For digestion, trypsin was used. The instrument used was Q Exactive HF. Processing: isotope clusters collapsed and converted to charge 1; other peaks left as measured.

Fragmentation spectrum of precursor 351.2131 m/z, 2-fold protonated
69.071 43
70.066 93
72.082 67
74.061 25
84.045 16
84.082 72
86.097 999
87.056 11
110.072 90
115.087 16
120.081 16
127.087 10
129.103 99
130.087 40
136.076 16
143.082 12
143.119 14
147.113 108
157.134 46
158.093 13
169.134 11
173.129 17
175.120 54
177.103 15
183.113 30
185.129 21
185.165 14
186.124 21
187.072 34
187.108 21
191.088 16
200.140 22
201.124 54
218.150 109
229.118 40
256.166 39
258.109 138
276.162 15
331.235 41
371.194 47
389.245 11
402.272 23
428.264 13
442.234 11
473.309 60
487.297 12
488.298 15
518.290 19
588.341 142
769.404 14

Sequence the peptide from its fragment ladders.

The precursor ion at m/z 351.2131 carries charge 2+, so its neutral mass is 700.412 Da.

Here is the y series, read from the C-terminus and starting from water plus a proton (19.018):
y1 147.113: +128.095 = K
y2 218.150: +71.037 = A
y3 331.235: +113.085 = L/I
y4 402.272: +71.037 = A
y5 473.309: +71.037 = A
y6 588.341: +115.032 = D
Delta (MH+ - last y): 113.08 = L/I

b-ion ladder, read starting at the N-terminus, from a single proton (1.007):
b2 229.118: +228.111 = a gap that could be D + L/I, or E + V, or M + P
b4 371.194: +142.076 = possibly A + A
What remains between the final b ion and the whole peptide (MH+, less water)? 312.21 = possibly R + R

For the matched peptide, IDAALAK, the calculated mass is 700.412 Da. The steps do not tell L from I, so the letters chosen there are not shown by the ladders.

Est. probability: 99%
Peak identities: 86.10 (Imm-L/I) | 588.34 (y(6)) | 258.11 (int DAA) | 218.15 (y(2)) | 147.11 (y(1)) | 129.10 (y(1)-H2O) | 84.08 (Imm-K-NH3) | 473.31 (y(5)) | 201.12 (a(2)) | 371.19 (b(4)) | 157.13 (int AL-CO) | 331.24 (y(3)) | 229.12 (b(2)) | 130.09 (y(1)-NH3) | 256.17 (int AAL) | 187.07 (int DA) | 402.27 (y(4)) | 200.14 (y(2)-H2O) | 185.13 (int AL) | 115.09 (int AA-CO) | 143.08 (int AA)